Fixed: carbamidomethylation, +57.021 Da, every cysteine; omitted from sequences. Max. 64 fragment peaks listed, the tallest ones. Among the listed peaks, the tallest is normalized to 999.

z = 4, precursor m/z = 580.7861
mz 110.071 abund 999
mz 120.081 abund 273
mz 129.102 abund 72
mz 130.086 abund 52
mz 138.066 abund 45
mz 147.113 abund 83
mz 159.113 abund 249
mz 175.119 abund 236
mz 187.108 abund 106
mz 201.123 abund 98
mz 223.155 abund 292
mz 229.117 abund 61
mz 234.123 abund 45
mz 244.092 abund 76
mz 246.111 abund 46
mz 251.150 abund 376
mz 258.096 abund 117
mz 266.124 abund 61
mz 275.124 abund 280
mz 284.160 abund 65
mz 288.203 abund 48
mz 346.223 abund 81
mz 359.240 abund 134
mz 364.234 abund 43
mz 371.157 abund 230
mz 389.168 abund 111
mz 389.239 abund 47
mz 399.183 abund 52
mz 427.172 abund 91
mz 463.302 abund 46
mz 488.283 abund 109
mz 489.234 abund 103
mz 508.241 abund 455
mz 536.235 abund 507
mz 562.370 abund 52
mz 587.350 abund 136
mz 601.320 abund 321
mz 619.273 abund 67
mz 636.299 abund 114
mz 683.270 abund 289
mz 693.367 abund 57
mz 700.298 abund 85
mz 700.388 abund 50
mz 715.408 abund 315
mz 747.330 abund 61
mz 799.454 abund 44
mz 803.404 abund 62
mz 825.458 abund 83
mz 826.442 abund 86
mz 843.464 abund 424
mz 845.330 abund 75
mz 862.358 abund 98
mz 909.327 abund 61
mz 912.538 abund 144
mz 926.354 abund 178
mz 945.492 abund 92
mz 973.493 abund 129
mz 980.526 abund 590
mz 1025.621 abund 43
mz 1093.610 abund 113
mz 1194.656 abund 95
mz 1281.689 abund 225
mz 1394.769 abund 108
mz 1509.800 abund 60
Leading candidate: HHNFM(+15.99)QDLSTLHQQVEAIR
Probability correct: 99%
PTMs: oxidation on M5; Formula: C99H154N32O31S; Error: -1.1 ppm; Explained intensity: 74%; Backbone bonds with an ion: 17 of 18; Observed mass: 2319.115 Da; Order not shown by the fragments: none
Labelled peaks: 110.071 [immonium H] | 120.081 [immonium F] | 138.066 [b2^2+] | 175.119 [y1] | 201.123 [int LS] | 223.155 [int LH-CO] | 229.117 [int DL] | 244.092 [int QD] | 251.150 [int LH] | 266.124 [int HQ] | 275.124 [b2] | 288.203 [y2] | 359.240 [y3] | 371.157 [b3-H2O] | 389.168 [b3] | 488.283 [y4] | 508.241 [a4] | 536.235 [b4] | 587.350 [y5] | 619.273 [b5-CH4SO] | 683.270 [b5] | 715.408 [y6] | 747.330 [b6-CH4SO] | 825.458 [y7-H2O] | 826.442 [y7-NH3] | 843.464 [y7] | 862.358 [b7-CH4SO] | 909.327 [b7-NH3] | 926.354 [b7] | 980.526 [y8] | 1093.610 [y9] | 1194.656 [y10] | 1281.689 [y11] | 1394.769 [y12] | 1509.800 [y13]

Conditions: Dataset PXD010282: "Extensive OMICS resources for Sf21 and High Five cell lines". Organisms in this study: Spodoptera frugiperda and Trichoplusia ni. Experimental condition: strain: Sf21; material: cells; extract: tryptic peptides, high pH reversed-phase prefractionated; method: MaxQuant Andromeda peak list, HCD FTMS. Proteolysis: trypsin. Peaks come from MaxQuant's processed lists, in which most multiply charged fragments are given as 1+.